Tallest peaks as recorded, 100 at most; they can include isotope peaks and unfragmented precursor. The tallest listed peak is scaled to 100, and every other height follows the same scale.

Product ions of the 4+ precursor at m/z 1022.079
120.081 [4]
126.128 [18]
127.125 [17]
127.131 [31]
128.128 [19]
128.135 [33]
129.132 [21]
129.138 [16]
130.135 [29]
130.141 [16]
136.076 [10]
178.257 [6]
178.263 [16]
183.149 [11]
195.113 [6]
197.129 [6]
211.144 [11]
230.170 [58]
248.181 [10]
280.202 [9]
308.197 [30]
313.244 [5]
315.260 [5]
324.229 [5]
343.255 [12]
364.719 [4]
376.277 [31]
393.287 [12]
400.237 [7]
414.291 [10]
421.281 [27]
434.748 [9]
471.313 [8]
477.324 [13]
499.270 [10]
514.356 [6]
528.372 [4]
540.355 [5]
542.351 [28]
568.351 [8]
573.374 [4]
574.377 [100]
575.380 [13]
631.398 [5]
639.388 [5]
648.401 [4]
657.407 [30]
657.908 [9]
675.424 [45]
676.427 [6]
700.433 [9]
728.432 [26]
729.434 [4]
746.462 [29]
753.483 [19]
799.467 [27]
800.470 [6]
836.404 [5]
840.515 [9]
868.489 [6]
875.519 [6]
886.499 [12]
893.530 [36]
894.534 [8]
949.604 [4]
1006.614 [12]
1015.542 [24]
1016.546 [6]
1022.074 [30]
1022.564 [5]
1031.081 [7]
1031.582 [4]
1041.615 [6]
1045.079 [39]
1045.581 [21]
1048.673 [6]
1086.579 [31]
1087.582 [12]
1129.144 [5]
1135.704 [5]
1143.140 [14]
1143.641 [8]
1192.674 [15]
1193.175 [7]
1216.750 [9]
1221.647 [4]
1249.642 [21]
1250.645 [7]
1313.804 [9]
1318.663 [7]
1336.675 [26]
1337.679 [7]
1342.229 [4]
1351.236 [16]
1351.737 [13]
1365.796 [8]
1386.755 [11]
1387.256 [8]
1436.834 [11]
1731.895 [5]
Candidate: (+229.16)-LAGAWASEAYSPQGLK(+229.16)PVVSTEAPPIIFATPTK(+229.16) (near certain, 99%)
PTMs: a TMT 6/10/11-plex tag on the N-terminus, a TMT 6/10/11-plex tag on K16 and a TMT 6/10/11-plex tag on K33; Formula: C182[13C]12H305N40[15N]3O52; Bonds covered: 25 of 32; Source protein: Cytochrome c oxidase subunit 7A2-like, mitochondrial (LOC100759281, G3GV32); Position in protein: 12-44; Organism: Cricetulus griseus; Observed mass: 4084.287 Da; Residues the ladder does not order: P12-L15, P17-V18, S20-E22, P25-I26
Annotation: 376.277 [y1]; 477.324 [y2]; 574.377 [y3]; 675.424 [y4]; 746.462 [y5]; 893.530 [y6]; 1006.614 [y7]; 1216.750 [y9]; 1313.804 [y10]; 657.407 [y10 2+]; 343.255 [b1]; 414.291 [b2]; 471.313 [b3]; 542.351 [b4]; 728.432 [b5]; 799.467 [b6]; 886.499 [b7]; 1015.542 [b8]; 1086.579 [b9]; 1249.642 [b10]; 1336.675 [b11]; 1731.895 [b15]; 1045.079 [b16 2+]; 1143.140 [b18 2+]; 1192.674 [b19 2+]; 1351.236 [b22 2+]; 1386.755 [b23 2+]; 875.519 [y6-H2O]; 648.401 [y10-H2O 2+]; 868.489 [b7-H2O]; 1318.663 [b11-H2O]; 1342.229 [b22-H2O 2+]; 315.260 [a1]; 514.356 [a4]; 700.433 [a5]; 1221.647 [a10]; 1022.074 [precursor 4+]; 183.149 [int(PI-CO)]; 195.113 [int(PP)]; 197.129 [int(PV)]; 211.144 [int(PI)]; 308.197 [int(PPI)]; 324.229 [int(PII)]; 421.281 [int(PPII)]; 528.372 [int(GLK(+229.16))]; 568.351 [int(PPIIF)]; 639.388 [int(PPIIFA)]; 753.483 [int(PQGLK(+229.16))]; 120.081 [imm. F]; 136.076 [imm. Y]; 230.170 [cleaved tag]; 126.128 [tag reporter]; 127.125 [tag reporter]; 127.131 [tag reporter]; 128.128 [tag reporter]; 128.135 [tag reporter]; 129.132 [tag reporter]; 129.138 [tag reporter]; 130.135 [tag reporter]; 130.141 [tag reporter]; 575.380 [y3 13C]; 657.908 [y10 2+ 13C]; 676.427 [y4 13C]; 729.434 [b5 13C]; 800.470 [b6 13C]; 894.534 [y6 13C]; 1016.546 [b8 13C]; 1045.581 [b16 2+ 13C]; 1087.582 [b9 13C]; 1143.641 [b18 2+ 13C]; 1193.175 [b19 2+ 13C]; 1250.645 [b10 13C]; 1337.679 [b11 13C]; 1351.737 [b22 2+ 13C]; 1387.256 [b23 2+ 13C]

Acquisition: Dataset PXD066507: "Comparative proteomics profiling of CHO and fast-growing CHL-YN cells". Source species: Cricetulus griseus. Sample conditions: tmt channels: CHO-K1-IgG cells, CHL-YN-IgG cells, lung tissue (triplicates); fraction: 24. Proteolysis was carried out with trypsin. Instrument and fragmentation method: Orbitrap Fusion Lumos, HCD.